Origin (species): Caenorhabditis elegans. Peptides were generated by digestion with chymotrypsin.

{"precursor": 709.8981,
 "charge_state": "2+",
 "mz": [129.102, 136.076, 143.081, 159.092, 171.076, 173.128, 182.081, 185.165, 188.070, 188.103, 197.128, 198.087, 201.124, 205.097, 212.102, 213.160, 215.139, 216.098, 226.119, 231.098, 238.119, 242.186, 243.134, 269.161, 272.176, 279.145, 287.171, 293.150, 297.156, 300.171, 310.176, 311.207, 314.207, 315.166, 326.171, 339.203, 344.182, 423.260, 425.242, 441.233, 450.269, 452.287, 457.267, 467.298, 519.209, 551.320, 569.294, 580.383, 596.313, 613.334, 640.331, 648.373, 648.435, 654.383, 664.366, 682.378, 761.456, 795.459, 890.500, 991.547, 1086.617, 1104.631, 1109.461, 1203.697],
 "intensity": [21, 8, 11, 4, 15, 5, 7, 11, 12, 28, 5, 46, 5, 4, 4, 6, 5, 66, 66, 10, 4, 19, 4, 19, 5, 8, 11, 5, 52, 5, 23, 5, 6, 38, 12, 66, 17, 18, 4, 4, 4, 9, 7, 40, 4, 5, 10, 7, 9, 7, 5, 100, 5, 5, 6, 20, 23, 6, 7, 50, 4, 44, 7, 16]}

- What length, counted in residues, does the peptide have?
  12 residues in total.

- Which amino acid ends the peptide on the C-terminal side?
  Residue: tyrosine (Y).

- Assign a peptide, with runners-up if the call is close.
  NTVITELPQLKY
Match confidence: 0.99

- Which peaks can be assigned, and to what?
  136.076 imm Y; 173.128 TV-CO internal; 182.081 y1; 185.165 VI-CO internal; 188.103 a2; 197.128 IT-H2O internal; 198.087 b2-H2O; 201.124 TV internal; 213.160 VI internal; 215.139 IT internal; 216.098 b2; 226.119 PQ internal; 231.098 TE internal; 242.186 LK internal; 243.134 EL internal; 287.171 a3; 293.150 y2-NH3; 297.156 b3-H2O; 310.176 y2; 314.207 TVI internal; 315.166 b3; 326.171 ITE-H2O internal; 339.203 LPQ internal; 344.182 ITE internal; 423.260 y3; 441.233 TELP internal; 452.287 LPQL internal; 457.267 ITEL internal; 467.298 PQLK internal; 551.320 y4; 640.331 b6-H2O; 648.373 y5; 761.456 y6; 890.500 y7; 991.547 y8; 1086.617 y9-H2O; 1104.631 y9; 1203.697 y10

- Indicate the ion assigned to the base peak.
  The m/z 648.373 peak is y5, meaning the last 5 residues (PQLKY), charge 1+.

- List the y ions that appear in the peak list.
  y1, y2, y3, y4, y5, y6, y7, y8, y9 and y10.

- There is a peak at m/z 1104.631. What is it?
  mz=1104.631; ion=y9; description=the last 9 residues (ITELPQLKY), charge 1+